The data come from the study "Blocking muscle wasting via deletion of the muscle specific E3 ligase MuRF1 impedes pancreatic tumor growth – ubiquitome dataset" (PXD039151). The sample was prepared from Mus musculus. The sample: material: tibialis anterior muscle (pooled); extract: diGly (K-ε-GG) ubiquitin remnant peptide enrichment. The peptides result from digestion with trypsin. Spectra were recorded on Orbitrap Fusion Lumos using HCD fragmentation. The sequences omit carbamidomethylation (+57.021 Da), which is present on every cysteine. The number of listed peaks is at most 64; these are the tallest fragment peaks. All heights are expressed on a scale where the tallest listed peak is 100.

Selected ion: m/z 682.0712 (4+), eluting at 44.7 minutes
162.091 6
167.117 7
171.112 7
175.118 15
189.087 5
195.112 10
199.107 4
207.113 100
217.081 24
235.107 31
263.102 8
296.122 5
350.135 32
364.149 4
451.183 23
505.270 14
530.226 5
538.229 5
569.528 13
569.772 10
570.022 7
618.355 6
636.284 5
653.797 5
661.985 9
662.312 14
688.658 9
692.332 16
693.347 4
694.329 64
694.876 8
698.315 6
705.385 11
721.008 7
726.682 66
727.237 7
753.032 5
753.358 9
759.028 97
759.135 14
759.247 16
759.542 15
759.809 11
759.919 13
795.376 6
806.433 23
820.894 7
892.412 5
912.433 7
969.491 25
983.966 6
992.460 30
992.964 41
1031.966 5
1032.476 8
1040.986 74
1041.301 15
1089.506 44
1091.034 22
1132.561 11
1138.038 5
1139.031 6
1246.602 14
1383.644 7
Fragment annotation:
175.12 → y_1 +R
505.27 → y_4 +SKD
618.36 → y_5 +I
705.39 → y_6 +S
806.43 → y_7 +T
969.49 → y_8 +Y
1132.56 → y_9 +Y
1246.60 → y_10 +N
1383.64 → y_11 +H
692.33 → y_11++
820.89 → y_13++ +EK
992.46 → y_16++ +PMD
661.99 → y_16+++
1040.99 → y_17++ +P
694.33 → y_17+++
1089.51 → y_18++ +P
726.68 → y_18+++
1138.04 → y_19++ +P
759.03 → y_19+++
235.11 → b_2 +SF
350.14 → b_3 +D
451.18 → b_4 +T
1032.48 → y_17-NH3++
530.23 → b_5-H2O
207.11 → a_2
167.12 → internal PP-CO
171.11 → internal TP-CO
189.09 → internal TS
195.11 → internal PP
199.11 → internal TP
217.08 → internal DT
263.10 → internal FD
364.15 → internal FDT
538.23 → internal PPPMD
698.32 → internal PPMDEK
992.96 → y_16++ M+1
Assignment: SFDTPPPPMDEKHNYYTSISKDR, confident, 99%
Modified residues: none
Bond coverage: 16 of 22
Organism: Mus musculus